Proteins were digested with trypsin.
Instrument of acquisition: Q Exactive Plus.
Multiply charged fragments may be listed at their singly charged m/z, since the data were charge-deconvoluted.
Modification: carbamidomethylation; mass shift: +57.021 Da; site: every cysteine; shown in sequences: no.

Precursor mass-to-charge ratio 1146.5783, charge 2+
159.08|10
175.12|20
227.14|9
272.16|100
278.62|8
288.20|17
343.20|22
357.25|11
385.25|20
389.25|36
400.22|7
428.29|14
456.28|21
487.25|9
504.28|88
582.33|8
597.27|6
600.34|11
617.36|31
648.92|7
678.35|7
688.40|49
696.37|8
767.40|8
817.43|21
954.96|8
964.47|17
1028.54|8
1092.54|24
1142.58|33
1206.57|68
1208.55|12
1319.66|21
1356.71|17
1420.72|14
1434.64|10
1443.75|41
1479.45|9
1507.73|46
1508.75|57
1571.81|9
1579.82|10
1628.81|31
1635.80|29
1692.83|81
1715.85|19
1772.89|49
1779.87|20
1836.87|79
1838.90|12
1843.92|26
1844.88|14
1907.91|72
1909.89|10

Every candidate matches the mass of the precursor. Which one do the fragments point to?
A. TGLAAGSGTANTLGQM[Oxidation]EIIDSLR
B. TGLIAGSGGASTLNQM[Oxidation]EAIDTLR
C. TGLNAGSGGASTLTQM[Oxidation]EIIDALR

The answer is B. Totals of matched b and y ions: 6 for A, 23 for B and 4 for C.

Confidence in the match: firm, 99%
Peaks accounted for: y1 175.12 | y2 288.20 | y3 389.25 | y4 504.28 | y5 617.36 | y6 688.40 | y7 817.43 | y8 964.47 | y9 1092.54 | y10 1206.57 | y11 1319.66 | y12 1420.72 | y13 1507.73 | y15 1635.80 | y16 1692.83 | y17 1779.87 | y18 1836.87 | y19 1907.91 | b2 159.08 | b3 272.16 | b4 385.25 | b5 456.28 | b7 600.34 | y4-NH3 487.25 | y9-CH4SO 1028.54 | y10-CH4SO 1142.58 | y12-CH4SO 1356.71 | y13-CH4SO 1443.75 | y15-CH4SO 1571.81 | y17-CH4SO 1715.85 | y18-CH4SO 1772.89 | y19-CH4SO 1843.92 | b7-H2O 582.33 | b9-H2O 696.37 | b10-H2O 767.40 | a4 357.25 | a5 428.29